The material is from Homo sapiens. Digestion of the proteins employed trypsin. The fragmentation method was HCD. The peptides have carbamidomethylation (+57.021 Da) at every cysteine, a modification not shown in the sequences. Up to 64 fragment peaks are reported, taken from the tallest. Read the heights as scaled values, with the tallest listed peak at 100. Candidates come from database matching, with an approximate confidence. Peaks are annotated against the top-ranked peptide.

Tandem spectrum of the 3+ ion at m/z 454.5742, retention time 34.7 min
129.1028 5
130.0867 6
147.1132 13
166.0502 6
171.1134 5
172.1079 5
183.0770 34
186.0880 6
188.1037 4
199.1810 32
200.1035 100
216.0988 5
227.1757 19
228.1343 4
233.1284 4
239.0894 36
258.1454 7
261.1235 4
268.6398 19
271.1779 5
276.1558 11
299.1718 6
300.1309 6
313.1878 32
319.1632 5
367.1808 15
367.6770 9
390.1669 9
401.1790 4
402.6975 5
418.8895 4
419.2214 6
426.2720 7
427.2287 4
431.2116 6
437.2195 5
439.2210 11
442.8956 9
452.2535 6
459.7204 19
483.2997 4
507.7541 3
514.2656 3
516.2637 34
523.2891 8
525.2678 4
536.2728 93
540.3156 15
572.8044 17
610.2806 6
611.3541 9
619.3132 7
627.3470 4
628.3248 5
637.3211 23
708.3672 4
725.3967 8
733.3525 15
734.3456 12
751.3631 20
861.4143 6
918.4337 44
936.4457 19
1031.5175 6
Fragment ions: 147.1132 (y1+ +K) | 276.1558 (y2+ +E) | 439.2210 (y3+ +Y) | 536.2728 (y4+ +P) | 268.6398 (y4++) | 637.3211 (y5+ +T) | 319.1632 (y5++) | 751.3631 (y6+ +N) | 936.4457 (y9+ +GGA) | 525.2678 (y10++ +L) | 200.1035 (b2+ +AQ) | 313.1878 (b3+ +I) | 426.2720 (b4+ +L) | 540.3156 (b6+ +GG) | 611.3541 (b7+ +A) | 725.3967 (b8+ +N) | 129.1028 (y1-H2O+) | 130.0867 (y1-NH3+) | 258.1454 (y2-H2O+) | 619.3132 (y5-H2O+) | 733.3525 (y6-H2O+) | 367.1808 (y6-H2O++) | 402.6975 (y7-H2O++) | 861.4143 (y8-H2O+) | 431.2116 (y8-H2O++) | 918.4337 (y9-H2O+) | 459.7204 (y9-H2O++) | 1031.5175 (y10-H2O+) | 516.2637 (y10-H2O++) | 572.8044 (y11-H2O++) | 183.0770 (b2-NH3+) | 523.2891 (b6-NH3+) | 708.3672 (b8-NH3+) | 172.1079 (a2+) | 171.1134 (int(LG)) | 186.0880 (int(AN)) | 188.1037 (int(NT-CO)) | 199.1810 (int(IL-CO)) | 216.0988 (int(NT)) | 227.1757 (int(IL)) | 228.1343 (int(LGG)) | 233.1284 (int(PY-CO)) | 261.1235 (int(PY)) | 299.1718 (int(LGGA)) | 300.1309 (int(GGAN)) | 390.1669 (int(PYE))
Possible sequences:
1) AQILGGANTPYEK: high, 99%
Formula: C60H96N16O20; From protein: Ubiquitin-conjugating enzyme E2 T (UBE2T, Q9NPD8); Protein positions: 36-48; Protein's organism: Homo sapiens; Neutral mass: 1360.701 Da